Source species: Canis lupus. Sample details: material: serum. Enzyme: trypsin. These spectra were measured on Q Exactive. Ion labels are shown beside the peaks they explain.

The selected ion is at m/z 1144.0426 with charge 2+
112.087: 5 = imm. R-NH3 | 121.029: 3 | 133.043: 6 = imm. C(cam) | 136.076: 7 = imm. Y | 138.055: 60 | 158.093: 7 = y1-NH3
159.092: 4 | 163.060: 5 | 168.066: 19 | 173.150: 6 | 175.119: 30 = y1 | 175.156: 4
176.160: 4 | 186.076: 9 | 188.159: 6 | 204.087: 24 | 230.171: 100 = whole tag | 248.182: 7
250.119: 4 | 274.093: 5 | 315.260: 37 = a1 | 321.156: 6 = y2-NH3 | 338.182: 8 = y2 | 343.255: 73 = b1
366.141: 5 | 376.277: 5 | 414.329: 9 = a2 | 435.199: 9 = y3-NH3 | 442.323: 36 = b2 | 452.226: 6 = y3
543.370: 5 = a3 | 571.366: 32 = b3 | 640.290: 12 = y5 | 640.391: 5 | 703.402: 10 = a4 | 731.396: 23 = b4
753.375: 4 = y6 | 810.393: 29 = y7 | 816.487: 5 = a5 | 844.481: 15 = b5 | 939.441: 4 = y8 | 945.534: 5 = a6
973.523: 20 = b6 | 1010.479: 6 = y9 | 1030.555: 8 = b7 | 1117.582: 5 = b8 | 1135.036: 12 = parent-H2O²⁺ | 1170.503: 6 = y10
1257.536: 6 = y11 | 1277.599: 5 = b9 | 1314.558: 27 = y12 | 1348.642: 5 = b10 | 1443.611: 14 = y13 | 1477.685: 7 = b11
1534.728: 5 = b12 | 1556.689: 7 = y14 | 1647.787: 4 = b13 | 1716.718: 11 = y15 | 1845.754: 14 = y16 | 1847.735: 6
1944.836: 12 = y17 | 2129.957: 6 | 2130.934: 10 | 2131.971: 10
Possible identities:
- [TMT6plex]-LVEC[Carbamidomethyl]LEGSC[Carbamidomethyl]AEGLGMNYR, 0.99
Modified residues: a TMT 6/10/11-plex tag on the N-terminus, carbamidomethylation on C4 and carbamidomethylation on C9 | Formula: C92[13C]4H156N25[15N]O32S3 | Precursor error: +2.7 ppm | Intensity explained: 76% | Bond coverage: 16 of 17 | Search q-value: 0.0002 | Protein's organism: Canis lupus | Neutral mass: 2286.071 Da | Order not fixed by the main ion series: G14-M15